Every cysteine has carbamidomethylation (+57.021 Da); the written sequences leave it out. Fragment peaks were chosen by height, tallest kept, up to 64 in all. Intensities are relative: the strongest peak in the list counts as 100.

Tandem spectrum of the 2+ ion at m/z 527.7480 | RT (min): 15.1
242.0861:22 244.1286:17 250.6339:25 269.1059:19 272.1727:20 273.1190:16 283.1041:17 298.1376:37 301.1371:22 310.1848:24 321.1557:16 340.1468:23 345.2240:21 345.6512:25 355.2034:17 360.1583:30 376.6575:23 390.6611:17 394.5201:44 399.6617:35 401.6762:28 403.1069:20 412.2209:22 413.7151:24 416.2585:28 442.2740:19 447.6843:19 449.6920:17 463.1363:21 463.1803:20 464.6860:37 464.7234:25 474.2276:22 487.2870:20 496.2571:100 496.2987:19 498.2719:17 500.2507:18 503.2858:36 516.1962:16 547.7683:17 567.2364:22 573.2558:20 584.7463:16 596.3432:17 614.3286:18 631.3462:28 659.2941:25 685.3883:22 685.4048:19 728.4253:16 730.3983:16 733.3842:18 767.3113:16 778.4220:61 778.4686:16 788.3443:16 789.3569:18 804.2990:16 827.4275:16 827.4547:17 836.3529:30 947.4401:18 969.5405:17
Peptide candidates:
1) EM[Oxidation]FQSAGIR	fairly confident
Modifications: oxidation on M2 | Elemental formula: C44H71N13O15S | Monoisotopic mass: 1053.4913 Da | Error: -9.4 ppm | Explained intensity: 14% | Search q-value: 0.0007 | From protein: CCA tRNA nucleotidyltransferase 1, mitochondrial (Trnt1, Q8K1J6) | Location: 91-99 | Residues whose order the peaks leave open: E1-M2, I8-R9
Peaks accounted for:
242.0861 22 ?
244.1286 17 ?
250.6339 25 ?
269.1059 19 ?
272.1727 20 ?
273.1190 16 ?
283.1041 17 ?
298.1376 37 ?
301.1371 22 ?
310.1848 24 ?
321.1557 16 ?
340.1468 23 ?
345.2240 21 y3
345.6512 25 ?
355.2034 17 ?
360.1583 30 ?
376.6575 23 ?
390.6611 17 ?
394.5201 44 ?
399.6617 35 ?
401.6762 28 ?
403.1069 20 ?
412.2209 22 ?
413.7151 24 ?
416.2585 28 y4
442.2740 19 ?
447.6843 19 ?
449.6920 17 ?
463.1363 21 ?
463.1803 20 ?
464.6860 37 ?
464.7234 25 ?
474.2276 22 ?
487.2870 20 ?
496.2571 100 ?
496.2987 19 ?
498.2719 17 ?
500.2507 18 ?
503.2858 36 y5
516.1962 16 ?
547.7683 17 ?
567.2364 22 ?
573.2558 20 ?
584.7463 16 ?
596.3432 17 ?
614.3286 18 y6-NH3
631.3462 28 y6
659.2941 25 ?
685.3883 22 ?
685.4048 19 ?
728.4253 16 ?
730.3983 16 ?
733.3842 18 ?
767.3113 16 b7
778.4220 61 y7
778.4686 16 ?
788.3443 16 ?
789.3569 18 ?
804.2990 16 ?
827.4275 16 ?
827.4547 17 ?
836.3529 30 ?
947.4401 18 ?
969.5405 17 ?

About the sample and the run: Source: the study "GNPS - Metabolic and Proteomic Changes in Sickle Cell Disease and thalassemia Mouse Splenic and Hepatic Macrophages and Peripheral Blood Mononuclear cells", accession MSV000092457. The analysed material came from Mus musculus. Proteins were digested with trypsin. Tandem mass spectra were obtained on timsTOF Pro 2.